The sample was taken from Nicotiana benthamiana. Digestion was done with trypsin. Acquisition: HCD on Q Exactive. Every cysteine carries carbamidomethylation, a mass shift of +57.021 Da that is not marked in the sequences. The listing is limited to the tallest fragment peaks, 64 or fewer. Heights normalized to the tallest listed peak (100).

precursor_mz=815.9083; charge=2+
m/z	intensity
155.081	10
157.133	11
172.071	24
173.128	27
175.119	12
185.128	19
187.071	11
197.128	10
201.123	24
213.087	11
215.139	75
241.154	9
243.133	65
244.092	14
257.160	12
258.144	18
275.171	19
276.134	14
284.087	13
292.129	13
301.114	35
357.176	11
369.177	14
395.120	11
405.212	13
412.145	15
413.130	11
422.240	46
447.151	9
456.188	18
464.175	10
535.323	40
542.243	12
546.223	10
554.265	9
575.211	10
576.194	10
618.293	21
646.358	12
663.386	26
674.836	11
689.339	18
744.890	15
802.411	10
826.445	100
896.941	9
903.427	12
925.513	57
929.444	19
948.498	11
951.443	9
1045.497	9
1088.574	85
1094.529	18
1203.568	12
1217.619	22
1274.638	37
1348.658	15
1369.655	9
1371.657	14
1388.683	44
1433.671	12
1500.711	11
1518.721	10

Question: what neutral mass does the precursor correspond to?
In daltons, 1629.802, from (m/z − 1.00728) × 2.

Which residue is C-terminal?
The residue is lysine (K).

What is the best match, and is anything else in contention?
IENGEYVYQLFQK [firm, 99%]

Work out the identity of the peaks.
172.071: internal NG | 187.071: internal GE | 215.139: a2 | 243.133: b2 | 244.092: internal EN | 257.160: y2-18 | 258.144: y2-17 | 275.171: y2 | 276.134: internal FQ | 292.129: internal YQ | 301.114: internal ENG | 357.176: b3 | 405.212: y3-17 | 422.240: y3 | 464.175: internal NGEY | 535.323: y4 | 646.358: y5-17 | 663.386: y5 | 826.445: y6 | 925.513: y7 | 1088.574: y8 | 1217.619: y9 | 1274.638: y10 | 1371.657: y11-17 | 1388.683: y11 | 1500.711: y12-17

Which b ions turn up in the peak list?
b2 and b3.

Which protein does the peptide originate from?
Eukaryotic translation initiation factor 2A (LOC104214969, A0A1U7VMD0, Nicotiana sylvestris), residues 113 to 125 (shared; other genes: 4).

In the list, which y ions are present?
y2, y3, y4, y5, y6, y7, y8, y9, y10 and y11.

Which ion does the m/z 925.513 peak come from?
m/z 925.513 is y7: the last 7 residues (VYQLFQK), charge 1+.